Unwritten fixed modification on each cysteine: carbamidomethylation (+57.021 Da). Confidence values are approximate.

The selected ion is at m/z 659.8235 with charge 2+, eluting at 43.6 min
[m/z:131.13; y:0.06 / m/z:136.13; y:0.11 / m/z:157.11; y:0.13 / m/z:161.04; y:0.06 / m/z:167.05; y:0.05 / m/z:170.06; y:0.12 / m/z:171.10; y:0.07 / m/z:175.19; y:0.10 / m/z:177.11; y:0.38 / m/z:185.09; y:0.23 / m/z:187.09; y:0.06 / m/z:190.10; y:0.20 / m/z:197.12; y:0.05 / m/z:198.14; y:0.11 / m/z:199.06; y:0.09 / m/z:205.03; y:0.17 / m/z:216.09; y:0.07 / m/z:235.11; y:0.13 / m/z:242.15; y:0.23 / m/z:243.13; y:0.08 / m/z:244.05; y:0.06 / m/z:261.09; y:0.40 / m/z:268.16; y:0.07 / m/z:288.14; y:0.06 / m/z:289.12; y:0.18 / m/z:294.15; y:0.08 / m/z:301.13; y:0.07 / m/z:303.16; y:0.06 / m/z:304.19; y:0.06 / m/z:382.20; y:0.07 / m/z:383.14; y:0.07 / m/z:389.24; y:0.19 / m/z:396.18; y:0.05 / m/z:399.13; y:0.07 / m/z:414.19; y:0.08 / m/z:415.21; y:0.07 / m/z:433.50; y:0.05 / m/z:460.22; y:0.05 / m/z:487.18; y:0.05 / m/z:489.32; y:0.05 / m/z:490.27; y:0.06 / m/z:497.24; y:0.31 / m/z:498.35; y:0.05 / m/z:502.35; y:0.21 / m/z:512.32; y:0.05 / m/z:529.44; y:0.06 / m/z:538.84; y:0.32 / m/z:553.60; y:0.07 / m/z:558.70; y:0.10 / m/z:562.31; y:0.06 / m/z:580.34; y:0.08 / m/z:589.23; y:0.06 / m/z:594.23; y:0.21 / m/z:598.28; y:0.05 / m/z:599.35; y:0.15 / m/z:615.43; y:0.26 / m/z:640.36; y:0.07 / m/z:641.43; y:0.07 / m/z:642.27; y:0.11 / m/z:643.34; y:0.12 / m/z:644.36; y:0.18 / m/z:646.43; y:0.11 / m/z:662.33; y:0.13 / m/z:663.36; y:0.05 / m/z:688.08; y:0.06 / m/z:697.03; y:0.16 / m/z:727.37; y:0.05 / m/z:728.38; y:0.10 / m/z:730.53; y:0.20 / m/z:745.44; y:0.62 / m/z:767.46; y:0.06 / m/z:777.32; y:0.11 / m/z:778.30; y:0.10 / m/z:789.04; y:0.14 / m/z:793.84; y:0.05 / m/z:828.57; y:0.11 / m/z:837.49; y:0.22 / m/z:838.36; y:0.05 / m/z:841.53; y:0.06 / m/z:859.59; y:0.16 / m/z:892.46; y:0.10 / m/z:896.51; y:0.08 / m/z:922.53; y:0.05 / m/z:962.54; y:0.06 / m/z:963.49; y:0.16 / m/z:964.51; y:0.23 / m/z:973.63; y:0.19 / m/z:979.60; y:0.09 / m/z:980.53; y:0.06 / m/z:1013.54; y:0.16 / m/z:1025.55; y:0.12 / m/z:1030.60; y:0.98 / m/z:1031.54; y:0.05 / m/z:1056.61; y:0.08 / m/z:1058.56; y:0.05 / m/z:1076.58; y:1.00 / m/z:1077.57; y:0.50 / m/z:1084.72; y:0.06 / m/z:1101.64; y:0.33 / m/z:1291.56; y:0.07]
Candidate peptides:
1. EMDLQIERER, moderate, 70%
Fragment annotation: 157.11 y1-H2O, 175.19 y1, 261.09 b2, 460.22 y3, 489.32 b4, 599.35 b5-H2O, 730.53 b6, 841.53 b7-H2O, 1058.56 y8

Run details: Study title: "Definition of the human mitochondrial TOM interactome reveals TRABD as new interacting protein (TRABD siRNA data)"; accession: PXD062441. Organism: Homo sapiens. The peptides come from proteins digested with trypsin. Mass spectrometer Orbitrap Ascend, fragmentation HCD. Fragment masses are of low resolution, good to about 0.5 m/z.